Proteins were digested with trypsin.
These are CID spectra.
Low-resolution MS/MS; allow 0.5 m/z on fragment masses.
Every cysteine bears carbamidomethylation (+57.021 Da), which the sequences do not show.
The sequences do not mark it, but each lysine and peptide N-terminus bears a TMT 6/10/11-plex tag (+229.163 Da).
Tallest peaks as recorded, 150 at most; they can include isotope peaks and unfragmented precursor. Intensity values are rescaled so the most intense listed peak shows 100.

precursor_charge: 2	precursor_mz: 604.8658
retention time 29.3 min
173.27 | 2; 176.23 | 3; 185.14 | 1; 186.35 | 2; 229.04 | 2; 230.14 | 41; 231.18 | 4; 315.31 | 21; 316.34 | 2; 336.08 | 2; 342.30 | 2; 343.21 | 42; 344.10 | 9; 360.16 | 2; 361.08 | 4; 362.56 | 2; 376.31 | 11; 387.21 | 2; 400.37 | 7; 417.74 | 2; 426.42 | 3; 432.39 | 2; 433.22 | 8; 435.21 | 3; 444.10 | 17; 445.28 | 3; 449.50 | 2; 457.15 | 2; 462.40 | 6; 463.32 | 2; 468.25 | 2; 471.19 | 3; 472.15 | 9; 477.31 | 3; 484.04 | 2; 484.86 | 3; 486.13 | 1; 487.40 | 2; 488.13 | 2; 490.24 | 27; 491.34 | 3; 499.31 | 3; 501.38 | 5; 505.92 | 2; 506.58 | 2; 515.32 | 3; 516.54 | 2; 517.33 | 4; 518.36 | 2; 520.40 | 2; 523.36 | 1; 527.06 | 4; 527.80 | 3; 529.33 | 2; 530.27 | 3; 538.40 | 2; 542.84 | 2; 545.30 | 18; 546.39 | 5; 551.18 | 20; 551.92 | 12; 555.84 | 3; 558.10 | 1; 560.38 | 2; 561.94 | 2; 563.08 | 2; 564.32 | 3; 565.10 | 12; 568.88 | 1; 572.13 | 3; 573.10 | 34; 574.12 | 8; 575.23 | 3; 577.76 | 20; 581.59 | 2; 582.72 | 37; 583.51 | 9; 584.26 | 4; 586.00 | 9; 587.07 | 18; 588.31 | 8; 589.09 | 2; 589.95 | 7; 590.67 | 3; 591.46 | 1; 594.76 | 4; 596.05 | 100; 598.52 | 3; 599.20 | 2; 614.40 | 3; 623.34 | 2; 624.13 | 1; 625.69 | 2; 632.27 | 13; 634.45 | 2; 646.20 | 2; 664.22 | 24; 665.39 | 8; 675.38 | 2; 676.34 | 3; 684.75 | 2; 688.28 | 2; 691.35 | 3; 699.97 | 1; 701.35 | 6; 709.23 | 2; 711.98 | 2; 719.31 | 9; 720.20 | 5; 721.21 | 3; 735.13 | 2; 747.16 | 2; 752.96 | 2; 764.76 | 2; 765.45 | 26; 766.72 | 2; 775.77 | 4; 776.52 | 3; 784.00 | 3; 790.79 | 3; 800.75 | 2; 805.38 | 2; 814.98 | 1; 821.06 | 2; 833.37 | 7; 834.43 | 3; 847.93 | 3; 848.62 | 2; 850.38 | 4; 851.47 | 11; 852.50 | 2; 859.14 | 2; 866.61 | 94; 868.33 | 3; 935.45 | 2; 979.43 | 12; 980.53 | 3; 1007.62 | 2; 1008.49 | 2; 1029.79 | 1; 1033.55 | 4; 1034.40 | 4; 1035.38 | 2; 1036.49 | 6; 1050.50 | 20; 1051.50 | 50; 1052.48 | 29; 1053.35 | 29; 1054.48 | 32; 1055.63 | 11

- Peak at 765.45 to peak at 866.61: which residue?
  The step is 101.16; threonine (T) has residue mass 101.05 and matches it.

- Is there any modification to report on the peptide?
  No.

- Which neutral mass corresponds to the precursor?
  Taking the proton mass 1.00728 off the m/z and then multiplying by 2 gives 1207.717 Da.

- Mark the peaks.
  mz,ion
376.31,y1 +K
433.22,y2 +G
490.24,y3 +G
664.22,y5 +SS
765.45,y6 +T
866.61,y7 +T
343.21,b1 +L
444.10,b2 +T
545.30,b3 +T
632.27,b4 +S
719.31,b5 +S
833.37,b7 +GG
472.15,y3-H2O
614.40,b4-H2O
701.35,b5-H2O
315.31,a1
517.33,a3
596.05,prec-H2O++
445.28,b2 iso1
491.34,y3 iso1
546.39,b3 iso1
665.39,y5 iso1
720.20,b5 iso1
834.43,b7 iso1

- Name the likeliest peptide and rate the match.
  1. LTTSSGGK (prob. 99%)

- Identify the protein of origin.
  CAP-Gly domain-containing linker protein 4 (Clip4, Q8CI96, Mus musculus), residues 443 to 450.